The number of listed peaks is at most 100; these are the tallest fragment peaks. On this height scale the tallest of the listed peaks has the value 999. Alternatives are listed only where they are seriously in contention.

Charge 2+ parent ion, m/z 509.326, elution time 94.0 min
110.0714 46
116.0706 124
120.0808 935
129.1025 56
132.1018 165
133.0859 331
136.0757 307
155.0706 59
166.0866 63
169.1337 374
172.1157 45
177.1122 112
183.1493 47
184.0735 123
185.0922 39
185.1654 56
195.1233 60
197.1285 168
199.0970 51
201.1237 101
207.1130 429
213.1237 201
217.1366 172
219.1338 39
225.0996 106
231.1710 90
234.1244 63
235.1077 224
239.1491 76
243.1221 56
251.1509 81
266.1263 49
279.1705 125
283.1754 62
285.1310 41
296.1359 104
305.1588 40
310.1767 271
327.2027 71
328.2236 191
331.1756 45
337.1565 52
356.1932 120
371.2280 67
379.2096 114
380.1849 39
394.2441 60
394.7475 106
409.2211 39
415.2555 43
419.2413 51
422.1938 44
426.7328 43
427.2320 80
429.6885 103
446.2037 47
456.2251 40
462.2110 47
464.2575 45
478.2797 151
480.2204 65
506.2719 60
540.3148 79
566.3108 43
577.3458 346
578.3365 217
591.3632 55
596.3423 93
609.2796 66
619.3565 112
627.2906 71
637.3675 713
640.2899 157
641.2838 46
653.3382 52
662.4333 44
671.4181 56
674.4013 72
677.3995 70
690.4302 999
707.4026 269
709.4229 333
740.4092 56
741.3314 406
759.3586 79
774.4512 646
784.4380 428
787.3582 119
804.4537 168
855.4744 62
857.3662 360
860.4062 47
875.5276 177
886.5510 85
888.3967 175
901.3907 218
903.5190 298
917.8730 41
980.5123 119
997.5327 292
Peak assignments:
132.1018 y1
231.1710 y2
328.2236 y3
251.1509 b2
379.2096 b3
478.2797 b4
577.3458 b5
690.4302 b6
394.2441 b7++
886.5510 b8
662.4333 a6
110.0714 imm(H)
Putative peptide: IHQVVLPVL
Confidence: 0.99
Calculated mass: 1016.6383 Da; Bonds covered: 7 of 8; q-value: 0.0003; Order taken from the database: I1-H2
Likely interfering peptide: YAFPLAHSL (2+), giving y2 219.1338, b2 235.1077, y3 356.1932, y4 427.2320, y5 540.3148, y6 637.3675, y7 784.4380, y8 855.4744

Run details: The sample was prepared from Homo sapiens. HLA class I immunopeptidomics of primary colorectal tumours was combined with matched RNA-seq. The aim was to find tumour-associated and aberrantly expressed tumour-specific antigens, and to test whether microsatellite-stable tumours are antigen poor compared with microsatellite-unstable ones. Each tumour gave one immunoprecipitation, injected twice. Experimental condition: material: primary tumor tissue (colon); clinical group: colorectal adenocarcinoma; extract: HLA class I peptides (W6/32 immunoprecipitation). There was no protease digestion in this experiment. The measurements were made on Orbitrap Ascend.